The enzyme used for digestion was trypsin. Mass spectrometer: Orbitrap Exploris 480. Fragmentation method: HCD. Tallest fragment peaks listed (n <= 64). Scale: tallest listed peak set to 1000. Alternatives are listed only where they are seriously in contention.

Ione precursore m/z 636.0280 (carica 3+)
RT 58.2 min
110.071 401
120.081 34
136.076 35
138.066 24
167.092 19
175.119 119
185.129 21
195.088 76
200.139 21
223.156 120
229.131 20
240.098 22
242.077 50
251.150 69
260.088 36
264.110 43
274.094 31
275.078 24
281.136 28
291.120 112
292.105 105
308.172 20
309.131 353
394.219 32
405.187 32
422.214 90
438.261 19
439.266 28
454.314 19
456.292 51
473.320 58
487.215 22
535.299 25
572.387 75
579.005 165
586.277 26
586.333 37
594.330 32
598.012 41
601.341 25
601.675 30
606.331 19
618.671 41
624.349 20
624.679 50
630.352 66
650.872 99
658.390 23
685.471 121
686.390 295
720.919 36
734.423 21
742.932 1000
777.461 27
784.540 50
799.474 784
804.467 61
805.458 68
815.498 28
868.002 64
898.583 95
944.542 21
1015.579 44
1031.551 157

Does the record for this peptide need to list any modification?
The answer is no.

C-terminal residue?
Arginine, R.

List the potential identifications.
NGHILALRPEFTTPIAR
Posterior probability: 99%
Next best: none in contention

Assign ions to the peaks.
175.12  y1 +R
456.29  y4 +PIA
658.39  y6 +TT
805.46  y7 +F
1031.55  y9 +PE
594.33  y10²⁺ +R
650.87  y11²⁺ +L
686.39  y12²⁺ +A
742.93  y13²⁺ +L
799.47  y14²⁺ +I
868.00  y15²⁺ +H
579.01  y15³⁺
598.01  y16³⁺ +G
309.13  b3 +NGH
422.21  b4 +I
535.30  b5 +L
606.33  b6 +A
438.26  b8²⁺ +LR
229.13  y2-NH3
439.27  y4-NH3
734.42  y13-NH3²⁺
291.12  b3-H2O
292.11  b3-NH3
405.19  b4-NH3
281.14  a3
394.22  a4
630.35  prec-NH3³⁺
167.09  internal GH-CO
185.13  internal LA
195.09  internal GH
223.16  internal HI-CO
251.15  internal HI
308.17  internal GHI
454.31  internal LALR
110.07  immonium H
120.08  immonium F